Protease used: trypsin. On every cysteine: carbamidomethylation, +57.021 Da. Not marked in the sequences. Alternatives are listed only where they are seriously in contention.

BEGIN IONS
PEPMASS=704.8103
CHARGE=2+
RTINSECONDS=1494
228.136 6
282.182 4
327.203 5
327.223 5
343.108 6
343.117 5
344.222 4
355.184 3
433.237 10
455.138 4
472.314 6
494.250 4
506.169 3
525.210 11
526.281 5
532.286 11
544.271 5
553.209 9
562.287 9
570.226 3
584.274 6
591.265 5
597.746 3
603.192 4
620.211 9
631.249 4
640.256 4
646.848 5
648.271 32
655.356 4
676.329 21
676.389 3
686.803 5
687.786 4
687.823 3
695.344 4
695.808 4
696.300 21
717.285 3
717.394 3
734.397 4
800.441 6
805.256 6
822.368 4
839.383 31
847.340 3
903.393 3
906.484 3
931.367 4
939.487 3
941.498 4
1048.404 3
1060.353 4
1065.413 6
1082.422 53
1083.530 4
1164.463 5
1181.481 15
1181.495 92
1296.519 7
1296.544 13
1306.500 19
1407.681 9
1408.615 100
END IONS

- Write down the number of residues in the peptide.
  It contains 12 residues.

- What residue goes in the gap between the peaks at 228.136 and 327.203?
  They sit 99.067 apart, and that matches valine (V) (residue mass 99.068).

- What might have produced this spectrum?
  INVY(ph)YNEATGGK
How sure: 0.99
Alternatives: none

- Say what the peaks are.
  433.237 y5 | 562.287 y6 | 676.329 y7 | 839.383 y8 | 1082.422 y9 | 1181.481 y10 | 648.271 y11^2 | 228.136 b2 | 327.203 b3 | 570.226 b4 | 847.340 b6 | 544.271 y6-H2O | 822.368 y8-NH3 | 1065.413 y9-NH3 | 1164.463 y10-NH3 | 553.209 b4-NH3 | 695.808 precursor-H2O^2 | 696.300 precursor-NH3^2 | 1408.615 precursor | 506.169 internal-VY(ph)Y | 620.211 internal-NVY(ph)Y

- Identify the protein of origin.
  Tubulin beta-4B chain (TUBB4B, P68371), residues 47 to 58.

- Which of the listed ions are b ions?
  b2, b3, b4 and b6.